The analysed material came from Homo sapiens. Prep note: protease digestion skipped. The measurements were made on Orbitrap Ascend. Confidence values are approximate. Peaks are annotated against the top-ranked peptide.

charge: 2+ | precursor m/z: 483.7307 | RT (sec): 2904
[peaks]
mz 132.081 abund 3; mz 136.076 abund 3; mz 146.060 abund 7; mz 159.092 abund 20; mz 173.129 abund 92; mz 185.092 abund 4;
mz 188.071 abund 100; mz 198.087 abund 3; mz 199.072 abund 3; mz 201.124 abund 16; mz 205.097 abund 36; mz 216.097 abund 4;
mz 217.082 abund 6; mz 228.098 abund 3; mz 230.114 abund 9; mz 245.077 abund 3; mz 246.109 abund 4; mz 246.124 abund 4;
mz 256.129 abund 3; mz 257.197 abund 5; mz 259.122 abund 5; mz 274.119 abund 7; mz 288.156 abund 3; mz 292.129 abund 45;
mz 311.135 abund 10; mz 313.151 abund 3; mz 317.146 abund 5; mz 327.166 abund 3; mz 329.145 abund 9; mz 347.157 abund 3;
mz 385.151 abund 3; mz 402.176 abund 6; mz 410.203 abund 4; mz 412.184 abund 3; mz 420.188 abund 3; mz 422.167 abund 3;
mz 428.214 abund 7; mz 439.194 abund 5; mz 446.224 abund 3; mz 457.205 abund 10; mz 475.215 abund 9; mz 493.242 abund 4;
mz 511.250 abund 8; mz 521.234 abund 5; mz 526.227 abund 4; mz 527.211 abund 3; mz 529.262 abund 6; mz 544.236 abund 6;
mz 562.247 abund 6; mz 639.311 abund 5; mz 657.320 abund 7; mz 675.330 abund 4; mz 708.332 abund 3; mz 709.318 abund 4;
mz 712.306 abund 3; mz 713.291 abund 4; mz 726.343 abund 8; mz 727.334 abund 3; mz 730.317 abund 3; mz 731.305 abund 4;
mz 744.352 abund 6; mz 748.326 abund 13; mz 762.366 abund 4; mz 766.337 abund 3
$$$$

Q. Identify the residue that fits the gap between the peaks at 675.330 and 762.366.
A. The step is 87.036; serine (S) has residue mass 87.032 and matches it.

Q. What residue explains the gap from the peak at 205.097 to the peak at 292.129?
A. For a gap of 87.032, the match is serine (S), with residue mass 87.032.

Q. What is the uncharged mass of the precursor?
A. The calculation (m/z − 1.00728) × 2 returns 965.447 Da.

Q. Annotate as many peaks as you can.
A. [(205.10, "y_1 +W"), (292.13, "y_2 +S"), (420.19, "y_3 +Q"), (521.23, "y_4 +T"), (766.34, "y_7 +SGT"), (201.12, "b_2 +TV"), (288.16, "b_3 +S"), (446.22, "b_5 +GT"), (675.33, "b_7 +TQ"), (762.37, "b_8 +S"), (274.12, "y_2-H2O"), (402.18, "y_3-H2O"), (748.33, "y_7-H2O"), (327.17, "b_4-H2O"), (428.21, "b_5-H2O"), (529.26, "b_6-H2O"), (657.32, "b_7-H2O"), (744.35, "b_8-H2O"), (173.13, "a_2"), (475.22, "prec-NH3^2"), (198.09, "internal-QS-H2O"), (216.10, "internal-QS"), (228.10, "internal-SGT-H2O"), (230.11, "internal-TQ"), (246.11, "internal-SGT"), (317.15, "internal-TQS"), (347.16, "internal-SGTT"), (159.09, "W immonium")]

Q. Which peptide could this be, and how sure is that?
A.
#1 TVSGTTQSW (confidence 99%)

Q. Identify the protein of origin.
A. E3 ubiquitin-protein ligase HECTD1 (HECTD1, Q9ULT8), residues 1352 to 1360.

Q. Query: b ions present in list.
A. b2, b3, b5, b7 and b8.

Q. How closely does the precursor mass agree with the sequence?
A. Computed m/z 483.7300, giving +1.5 ppm error.